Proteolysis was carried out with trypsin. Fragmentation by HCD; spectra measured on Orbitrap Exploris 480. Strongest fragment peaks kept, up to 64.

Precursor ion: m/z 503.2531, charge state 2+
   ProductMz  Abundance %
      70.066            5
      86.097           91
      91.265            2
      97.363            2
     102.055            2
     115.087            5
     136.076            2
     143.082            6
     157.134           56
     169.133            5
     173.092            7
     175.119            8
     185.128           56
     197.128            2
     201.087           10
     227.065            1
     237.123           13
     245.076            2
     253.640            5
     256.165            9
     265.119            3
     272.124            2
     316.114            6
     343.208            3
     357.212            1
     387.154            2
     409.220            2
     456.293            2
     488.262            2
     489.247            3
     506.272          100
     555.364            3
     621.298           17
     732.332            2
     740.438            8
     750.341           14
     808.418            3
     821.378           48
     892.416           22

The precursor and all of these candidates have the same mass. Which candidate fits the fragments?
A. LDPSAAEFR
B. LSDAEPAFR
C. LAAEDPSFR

Candidate C: LAAEDPSFR. The b and y ions that match come to 2 for A, 2 for B and 10 for C.

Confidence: 99%
Fragment ions: 70.066 is immonium P; 86.097 is immonium L/I; 102.055 is immonium E; 115.087 is int. AA-CO; 143.082 is int. AA; 157.134 is a2; 173.092 is int. AE-CO; 175.119 is y1; 185.128 is b2; 201.087 is int. AE; 227.065 is int. ED-H2O; 245.076 is int. ED; 253.640 is y4++; 256.165 is b3; 272.124 is int. AAE; 316.114 is int. AED; 387.154 is int. AAED; 409.220 is y3; 488.262 is y4-H2O; 489.247 is y4-NH3; 506.272 is y4; 621.298 is y5; 732.332 is y6-H2O; 750.341 is y6; 821.378 is y7; 892.416 is y8